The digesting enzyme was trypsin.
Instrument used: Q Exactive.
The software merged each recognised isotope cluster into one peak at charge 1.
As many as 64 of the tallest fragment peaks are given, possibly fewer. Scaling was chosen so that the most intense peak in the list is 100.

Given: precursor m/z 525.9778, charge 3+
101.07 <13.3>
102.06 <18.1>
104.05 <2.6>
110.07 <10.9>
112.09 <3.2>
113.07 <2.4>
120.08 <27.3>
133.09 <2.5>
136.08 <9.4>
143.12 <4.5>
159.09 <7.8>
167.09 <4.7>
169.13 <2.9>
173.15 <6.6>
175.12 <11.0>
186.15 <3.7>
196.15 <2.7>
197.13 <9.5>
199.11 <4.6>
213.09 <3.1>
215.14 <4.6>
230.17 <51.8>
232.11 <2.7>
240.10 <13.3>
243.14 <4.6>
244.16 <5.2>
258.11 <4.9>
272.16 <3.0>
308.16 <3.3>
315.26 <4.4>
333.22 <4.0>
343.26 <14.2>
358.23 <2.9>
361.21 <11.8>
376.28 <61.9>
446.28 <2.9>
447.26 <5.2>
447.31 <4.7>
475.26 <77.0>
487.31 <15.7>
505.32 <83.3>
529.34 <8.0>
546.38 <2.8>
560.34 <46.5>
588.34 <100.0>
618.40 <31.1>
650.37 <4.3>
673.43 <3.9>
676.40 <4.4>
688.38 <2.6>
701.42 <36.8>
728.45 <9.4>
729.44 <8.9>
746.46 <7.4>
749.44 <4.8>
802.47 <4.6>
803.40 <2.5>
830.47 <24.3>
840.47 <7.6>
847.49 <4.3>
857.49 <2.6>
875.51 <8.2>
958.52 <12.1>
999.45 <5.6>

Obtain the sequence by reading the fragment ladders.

The neutral mass of the precursor (m/z 525.9778, 3+) is 1574.912 Da.

y ladder, starting at 19.018 for water plus a proton, read from the C-terminus:
y1 376.28: +357.26 = K(+229.16)
y2 505.32: +129.04 = E
y3 618.40: +113.08 = L/I
y4 746.46: +128.06 = Q
y5 875.51: +129.05 = E
The last y ion falls 700.41 short of MH+, which corresponds to residues left unassigned

b fragments, read from the N-terminus, starting with one proton (1.007):
b1 361.21: +360.20 = M with the terminal +229.16
b2 475.26: +114.05 = N
b3 588.34: +113.08 = L/I
b4 701.42: +113.08 = L/I
b5 830.47: +129.05 = E
b6 958.52: +128.05 = Q
Last b -> MH+ - H2O (whole peptide): 599.39 = residues left unassigned

The matched peptide is (tmt)-MNIIEQIEK(tmt), calculated mass 1574.911 Da. The ladders do not distinguish L from I.

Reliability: near certain
Ions assigned: 376.28 is y1 +K(tmt), 505.32 is y2 +E, 618.40 is y3 +I, 746.46 is y4 +Q, 875.51 is y5 +E, 361.21 is b1 +(tmt)-M, 475.26 is b2 +N, 588.34 is b3 +I, 701.42 is b4 +I, 830.47 is b5 +E, 958.52 is b6 +Q, 487.31 is y2-H2O, 244.16 is y2-H2O^2, 728.45 is y4-H2O, 729.44 is y4-NH3, 857.49 is y5-H2O, 333.22 is a1, 447.26 is a2, 560.34 is a3, 673.43 is a4, 802.47 is a5, 215.14 is int(IE-CO), 240.10 is int(EQ-H2O), 243.14 is int(IE), 258.11 is int(EQ), 101.07 is immonium Q, 102.06 is immonium E, 104.05 is immonium M, 230.17 is cleaved tag